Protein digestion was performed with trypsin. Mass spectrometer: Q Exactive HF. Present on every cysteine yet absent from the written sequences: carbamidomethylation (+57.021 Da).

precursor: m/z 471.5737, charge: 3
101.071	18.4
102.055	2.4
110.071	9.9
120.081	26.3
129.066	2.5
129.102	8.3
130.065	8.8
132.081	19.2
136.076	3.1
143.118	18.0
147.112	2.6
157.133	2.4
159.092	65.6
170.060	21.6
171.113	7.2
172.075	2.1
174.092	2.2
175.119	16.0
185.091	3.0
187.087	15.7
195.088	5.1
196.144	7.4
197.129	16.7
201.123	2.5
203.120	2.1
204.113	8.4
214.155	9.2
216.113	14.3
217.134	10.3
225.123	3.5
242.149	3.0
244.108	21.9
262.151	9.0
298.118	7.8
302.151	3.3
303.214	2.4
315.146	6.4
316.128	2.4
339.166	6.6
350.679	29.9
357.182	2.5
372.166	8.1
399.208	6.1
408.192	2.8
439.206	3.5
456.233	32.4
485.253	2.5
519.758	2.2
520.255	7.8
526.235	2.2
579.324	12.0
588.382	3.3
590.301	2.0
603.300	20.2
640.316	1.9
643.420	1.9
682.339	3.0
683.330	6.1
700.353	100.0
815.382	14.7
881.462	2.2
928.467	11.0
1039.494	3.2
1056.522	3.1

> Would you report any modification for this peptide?
Negative.

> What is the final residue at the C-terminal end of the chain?
It is arginine (R).

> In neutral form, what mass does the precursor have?
1411.699 Da [(m/z − 1.00728) × 3].

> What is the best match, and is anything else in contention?
IGWQIDPFGHSR (confidence 99%)

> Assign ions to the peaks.
101.071: immonium Q, 110.071: immonium H, 120.081: immonium F, 143.118: a2, 159.092: immonium W, 171.113: b2, 175.119: y1, 195.088: internal GH, 214.155: internal QI-CO, 216.113: internal GW-CO, 242.149: internal QI, 244.108: internal GW, 262.151: y2, 302.151: y5++, 315.146: internal WQ, 350.679: y6++, 372.166: internal GWQ, 399.208: y3, 408.192: y7++, 439.206: y4-NH3, 456.233: y4, 485.253: b4, 519.758: y9-H2O++, 520.255: y9-NH3++, 603.300: y5, 682.339: y6-H2O, 683.330: y6-NH3, 700.353: y6, 815.382: y7, 928.467: y8, 1039.494: y9-NH3, 1056.522: y9

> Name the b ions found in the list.
b2 and b4.